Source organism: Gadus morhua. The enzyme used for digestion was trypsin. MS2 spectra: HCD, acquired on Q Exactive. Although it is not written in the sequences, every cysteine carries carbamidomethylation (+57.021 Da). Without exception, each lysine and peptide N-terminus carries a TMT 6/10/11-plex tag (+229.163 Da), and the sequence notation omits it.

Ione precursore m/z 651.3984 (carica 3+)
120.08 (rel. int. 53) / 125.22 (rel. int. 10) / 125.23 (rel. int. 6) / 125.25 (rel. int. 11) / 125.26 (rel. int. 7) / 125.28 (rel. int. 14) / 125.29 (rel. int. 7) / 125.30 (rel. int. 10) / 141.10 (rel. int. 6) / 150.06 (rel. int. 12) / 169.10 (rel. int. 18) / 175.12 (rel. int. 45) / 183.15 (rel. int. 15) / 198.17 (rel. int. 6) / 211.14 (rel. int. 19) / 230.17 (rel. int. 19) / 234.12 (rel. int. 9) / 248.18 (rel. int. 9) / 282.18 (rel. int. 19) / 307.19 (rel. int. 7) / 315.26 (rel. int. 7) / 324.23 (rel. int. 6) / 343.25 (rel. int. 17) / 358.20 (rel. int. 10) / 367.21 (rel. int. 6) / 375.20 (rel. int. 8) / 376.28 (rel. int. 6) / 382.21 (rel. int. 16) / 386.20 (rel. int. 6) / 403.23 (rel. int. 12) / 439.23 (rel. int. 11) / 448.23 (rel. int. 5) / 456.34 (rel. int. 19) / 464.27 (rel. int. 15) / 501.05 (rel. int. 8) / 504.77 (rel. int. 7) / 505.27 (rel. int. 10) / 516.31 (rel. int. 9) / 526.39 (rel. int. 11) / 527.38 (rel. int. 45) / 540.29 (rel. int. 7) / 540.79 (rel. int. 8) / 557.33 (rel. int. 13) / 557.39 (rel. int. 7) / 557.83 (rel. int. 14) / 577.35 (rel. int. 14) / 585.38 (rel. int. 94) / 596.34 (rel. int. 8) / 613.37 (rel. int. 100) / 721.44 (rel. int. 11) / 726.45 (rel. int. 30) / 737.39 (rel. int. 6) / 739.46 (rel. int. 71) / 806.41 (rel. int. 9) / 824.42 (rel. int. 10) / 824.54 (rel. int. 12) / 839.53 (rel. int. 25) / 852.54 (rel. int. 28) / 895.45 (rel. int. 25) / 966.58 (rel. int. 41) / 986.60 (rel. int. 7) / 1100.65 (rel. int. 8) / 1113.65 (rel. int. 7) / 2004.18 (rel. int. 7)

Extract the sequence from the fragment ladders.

The precursor's neutral mass is 1951.173 Da, given m/z 651.3984 and charge 3+.

Reading the y ions from the C-terminus, with water plus a proton (19.018) as the start:
y1 175.12: +156.10 = R
y3 403.23: +228.11 = a gap consistent with D + L/I, or E + V, or M + P
y4 516.31: +113.08 = L/I
y5 613.37: +97.06 = P
y6 726.45: +113.08 = L/I
y7 839.53: +113.08 = L/I
y8 986.60: +147.07 = F
y9 1100.65: +114.05 = N
How far from the last y ion to MH+? 851.53 = an open gap

b series | from N-terminus | start H+ (1.007):
b1 343.25: +342.24 = L/I with the terminal +229.16
b2 456.34: +113.09 = L/I
b3 585.38: +129.04 = E
b5 739.46: +154.08 = a gap consistent with G + P
b6 852.54: +113.08 = L/I
b7 966.58: +114.04 = N
b8 1113.65: +147.07 = F

These singly charged ions give only part of the sequence: LLE[154.08 Da]LNFLLPL[228.11 Da]R. Leu and Ile weigh the same, so both are written L.

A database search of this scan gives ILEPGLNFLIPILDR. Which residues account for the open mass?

PG accounts for the 154.08 gap (calc. 154.074).
LD accounts for the 228.11 gap (calc. 228.111).
Its calculated mass is 1951.171 Da, and the precursor gives 1951.173.

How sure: 99%
Fragment ions: y5 (613.37); b3 (585.38); b5 (739.46); imm. F (120.08); y1 (175.12); b7 (966.58); y6 (726.45); b6 (852.54); y7 (839.53); b2 (456.34); internal IP (211.14); cleaved tag (230.17); b1 (343.25); internal PGLN (382.21); internal IP-CO (183.15); y3 (403.23); a6 (824.54); b5-H2O (721.44); y4 (516.31); y9 (1100.65); y5-NH3 (596.34); internal LNF (375.20); b8 (1113.65); y8 (986.60); a3 (557.39); y5++ (307.19); a1 (315.26); internal LIP (324.23); y3-NH3 (386.20)